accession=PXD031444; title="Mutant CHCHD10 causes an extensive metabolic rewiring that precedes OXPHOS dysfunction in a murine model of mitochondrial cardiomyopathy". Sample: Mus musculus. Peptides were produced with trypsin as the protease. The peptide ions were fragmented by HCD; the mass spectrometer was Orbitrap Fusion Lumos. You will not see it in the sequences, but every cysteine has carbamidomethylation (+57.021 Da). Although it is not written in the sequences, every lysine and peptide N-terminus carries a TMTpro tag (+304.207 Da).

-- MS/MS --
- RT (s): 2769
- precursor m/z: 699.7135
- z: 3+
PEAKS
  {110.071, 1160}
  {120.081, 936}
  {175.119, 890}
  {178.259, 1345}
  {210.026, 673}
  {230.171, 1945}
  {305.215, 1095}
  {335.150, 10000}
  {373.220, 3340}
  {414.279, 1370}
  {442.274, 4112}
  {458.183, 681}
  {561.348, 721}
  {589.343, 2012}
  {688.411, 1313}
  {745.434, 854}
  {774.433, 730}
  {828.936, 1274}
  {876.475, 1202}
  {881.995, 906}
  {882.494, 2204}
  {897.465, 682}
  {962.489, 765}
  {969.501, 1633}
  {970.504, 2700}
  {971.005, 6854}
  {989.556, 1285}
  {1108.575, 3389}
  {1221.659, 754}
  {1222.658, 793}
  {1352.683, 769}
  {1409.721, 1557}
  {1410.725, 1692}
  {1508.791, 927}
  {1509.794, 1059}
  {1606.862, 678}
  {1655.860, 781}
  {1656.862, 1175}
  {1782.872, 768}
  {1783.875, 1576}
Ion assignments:
175.119,y1 +R
335.150,y2 +C
1108.575,y6
1221.659,y7 +L
1409.721,y9 +GM
1508.791,y10 +V
1655.860,y11 +F
442.274,b1 +H
589.343,b2 +F
688.411,b3 +V
745.434,b4 +G
373.220,b4 2+
876.475,b5 +M
989.556,b6 +L
881.995,b10 2+
414.279,a1
561.348,a2
774.433,PEKD internal
110.071,immonium H
120.081,immonium F
305.215,cleaved tag
1222.658,y7 isotope
1410.725,y9 isotope
1509.794,y10 isotope
1656.862,y11 isotope
Best hit: HFVGMLPEKDCR [0.99]
Molecular formula: C80[13C]14H151N21[15N]4O24S2
Calculated mass: 2096.1156 Da
Mass error: +1.4 ppm
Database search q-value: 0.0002
Source protein: Destrin (Dstn, Q9R0P5)
Taxon: Mus musculus
Order not shown by the fragments: P7-D10